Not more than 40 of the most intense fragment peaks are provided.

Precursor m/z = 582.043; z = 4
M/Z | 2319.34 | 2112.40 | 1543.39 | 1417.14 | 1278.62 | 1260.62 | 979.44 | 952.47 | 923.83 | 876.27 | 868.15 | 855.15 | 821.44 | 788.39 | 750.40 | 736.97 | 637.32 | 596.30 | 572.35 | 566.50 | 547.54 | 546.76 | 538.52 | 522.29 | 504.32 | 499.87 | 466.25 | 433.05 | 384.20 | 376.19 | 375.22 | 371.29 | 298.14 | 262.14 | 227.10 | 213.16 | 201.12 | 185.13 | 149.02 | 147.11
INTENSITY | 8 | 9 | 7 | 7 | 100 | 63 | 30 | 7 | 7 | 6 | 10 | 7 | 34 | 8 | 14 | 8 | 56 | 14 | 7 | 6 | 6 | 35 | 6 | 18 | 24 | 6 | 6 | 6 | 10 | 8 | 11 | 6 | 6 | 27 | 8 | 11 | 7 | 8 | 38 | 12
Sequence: FVHSENQHLVSPEALDFLDK, very high, 99%
Modified residues: none | Formula: C105H157N27O33 | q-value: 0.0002 | Source protein: Casein kinase II subunit alpha (Csnk2a1, Q60737) | Species: Mus musculus | Neutral mass: 2324.143 Da | Stretches of unproven order: F1-H3, S4-H8, P12-E13
Fragment assignments:
ion	m/z
y1	147.11
internal-AL	185.13
internal-LV	213.16
internal-PE	227.10
y2	262.14
internal-PEA	298.14
y3	375.22
internal-LDF	376.19
b3	384.20
y4	522.29
b9^2+	546.76
b10^2+	596.30
y5	637.32
y6	750.40
b14^2+	788.39
y7	821.44
b8	979.44
b11-H2O	1260.62
b11	1278.62

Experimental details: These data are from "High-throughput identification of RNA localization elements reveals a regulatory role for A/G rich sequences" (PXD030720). Biological source: Mus musculus. Sample details: material: RNA pull-down eluate from differentiated neuronal cell lysate; extract: desthiobiotinylated RNA affinity purification. Enzyme: trypsin. Instrument: Q Exactive HF. Charge deconvolution was applied to those fragments whose charge was readable.